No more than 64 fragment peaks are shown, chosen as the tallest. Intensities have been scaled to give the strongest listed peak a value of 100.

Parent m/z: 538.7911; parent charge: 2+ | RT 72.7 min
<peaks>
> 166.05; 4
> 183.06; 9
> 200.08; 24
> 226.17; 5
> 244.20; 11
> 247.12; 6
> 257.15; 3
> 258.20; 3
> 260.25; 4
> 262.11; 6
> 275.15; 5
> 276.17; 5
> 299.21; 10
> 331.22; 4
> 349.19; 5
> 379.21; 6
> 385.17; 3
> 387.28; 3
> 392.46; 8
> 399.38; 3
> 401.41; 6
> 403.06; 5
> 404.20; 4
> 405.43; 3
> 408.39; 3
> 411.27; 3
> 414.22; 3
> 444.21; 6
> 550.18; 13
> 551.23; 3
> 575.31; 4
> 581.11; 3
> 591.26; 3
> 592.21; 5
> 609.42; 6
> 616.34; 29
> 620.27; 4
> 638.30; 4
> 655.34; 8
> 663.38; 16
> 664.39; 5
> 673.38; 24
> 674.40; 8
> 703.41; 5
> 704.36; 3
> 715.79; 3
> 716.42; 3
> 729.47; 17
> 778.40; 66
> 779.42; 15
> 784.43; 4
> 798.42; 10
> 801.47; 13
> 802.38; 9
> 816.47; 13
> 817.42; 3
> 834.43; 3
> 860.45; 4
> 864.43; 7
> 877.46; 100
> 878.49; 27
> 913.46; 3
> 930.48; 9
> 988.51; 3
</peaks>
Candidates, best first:
#1 AQVDLQFQK (0.99)
Mods: none
Precursor error: +1.3 ppm
Intensity explained: 55%
Bond coverage: 7 of 8
Source protein: Biopolymer transporter Tol (B9G79_08875, A0A1Z3N8A5)
Protein's organism: Bdellovibrio bacteriovorus
Ions assigned:
<peaks>
> 166.05; 4 "n/a"
> 183.06; 9 "b2-NH3"
> 200.08; 24 "b2"
> 226.17; 5 "n/a"
> 244.20; 11 "n/a"
> 247.12; 6 "n/a"
> 257.15; 3 "y2-H2O"
> 258.20; 3 "y2-NH3"
> 260.25; 4 "n/a"
> 262.11; 6 "n/a"
> 275.15; 5 "y2"
> 276.17; 5 "n/a"
> 299.21; 10 "b3"
> 331.22; 4 "n/a"
> 349.19; 5 "n/a"
> 379.21; 6 "n/a"
> 385.17; 3 "n/a"
> 387.28; 3 "n/a"
> 392.46; 8 "n/a"
> 399.38; 3 "n/a"
> 401.41; 6 "n/a"
> 403.06; 5 "n/a"
> 404.20; 4 "n/a"
> 405.43; 3 "n/a"
> 408.39; 3 "n/a"
> 411.27; 3 "n/a"
> 414.22; 3 "b4"
> 444.21; 6 "n/a"
> 550.18; 13 "y4"
> 551.23; 3 "y4 M+1"
> 575.31; 4 "n/a"
> 581.11; 3 "n/a"
> 591.26; 3 "n/a"
> 592.21; 5 "n/a"
> 609.42; 6 "n/a"
> 616.34; 29 "n/a"
> 620.27; 4 "n/a"
> 638.30; 4 "b6-NH3"
> 655.34; 8 "b6"
> 663.38; 16 "y5"
> 664.39; 5 "y5 M+1"
> 673.38; 24 "n/a"
> 674.40; 8 "n/a"
> 703.41; 5 "n/a"
> 704.36; 3 "n/a"
> 715.79; 3 "n/a"
> 716.42; 3 "n/a"
> 729.47; 17 "n/a"
> 778.40; 66 "y6"
> 779.42; 15 "y6 M+1"
> 784.43; 4 "b7-H2O"
> 798.42; 10 "n/a"
> 801.47; 13 "n/a"
> 802.38; 9 "n/a"
> 816.47; 13 "n/a"
> 817.42; 3 "n/a"
> 834.43; 3 "n/a"
> 860.45; 4 "y7-NH3"
> 864.43; 7 "n/a"
> 877.46; 100 "y7"
> 878.49; 27 "y7 M+1"
> 913.46; 3 "b8-NH3"
> 930.48; 9 "b8"
> 988.51; 3 "y8-NH3"
</peaks>

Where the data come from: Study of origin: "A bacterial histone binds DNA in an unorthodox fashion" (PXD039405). The sample: organism: Bdellovibrio bacteriovorus; material: cells; extract: sucrose gradient top fraction (soluble cytosolic proteins); method: LTQ Orbitrap Velos, CID, 120 min stepped gradient. Enzyme: trypsin. Fragmentation method: CID. Expect fragment mass errors of up to 0.5 m/z.